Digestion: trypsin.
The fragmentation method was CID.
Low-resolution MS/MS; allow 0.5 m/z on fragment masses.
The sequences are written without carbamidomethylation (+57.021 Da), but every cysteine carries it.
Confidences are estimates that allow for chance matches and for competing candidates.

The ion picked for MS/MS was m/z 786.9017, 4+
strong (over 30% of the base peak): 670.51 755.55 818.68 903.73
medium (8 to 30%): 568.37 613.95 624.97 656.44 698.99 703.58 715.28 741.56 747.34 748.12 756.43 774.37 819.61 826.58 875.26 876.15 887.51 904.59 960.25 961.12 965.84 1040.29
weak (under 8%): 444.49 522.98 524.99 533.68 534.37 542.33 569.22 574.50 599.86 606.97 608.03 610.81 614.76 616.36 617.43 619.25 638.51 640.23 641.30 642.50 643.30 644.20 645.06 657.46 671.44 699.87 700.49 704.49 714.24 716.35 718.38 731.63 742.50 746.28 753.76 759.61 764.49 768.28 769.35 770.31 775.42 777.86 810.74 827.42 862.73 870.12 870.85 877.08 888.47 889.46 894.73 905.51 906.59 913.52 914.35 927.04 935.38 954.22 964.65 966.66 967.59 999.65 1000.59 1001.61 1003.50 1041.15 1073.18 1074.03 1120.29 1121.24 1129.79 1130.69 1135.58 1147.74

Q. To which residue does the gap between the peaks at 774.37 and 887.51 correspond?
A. The spacing comes out at 113.14. That corresponds to leucine or isoleucine (L/I), residue mass 113.08.

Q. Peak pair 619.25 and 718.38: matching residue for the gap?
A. Gap: 99.13 | Match: valine (V) | Residue mass: 99.07

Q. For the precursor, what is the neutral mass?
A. From (m/z − 1.00728) × 4 we get 3143.578 Da.

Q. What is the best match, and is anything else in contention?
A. HIRPDVSTCCIGLAASMGAFILASGQAGKR
Chance of being right: 99%
Other candidates: n/a

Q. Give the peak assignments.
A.
y6 616.36
y7 703.58
y8 774.37
y9 887.51
y11 1147.74
y17 2+ 818.68
y18 2+ 875.26
y19 2+ 903.73
y20 2+ 960.25
y21 2+ 1040.29
y28 3+ 965.84
b5 619.25
b6 718.38
b8 906.59
b10 2+ 613.95
b11 2+ 670.51
b12 2+ 698.99
b13 2+ 755.55
b15 2+ 826.58
y15 2+ or y22 3+ 747.34
y6 isotope 617.43
y7 isotope 704.49
y8 isotope 775.42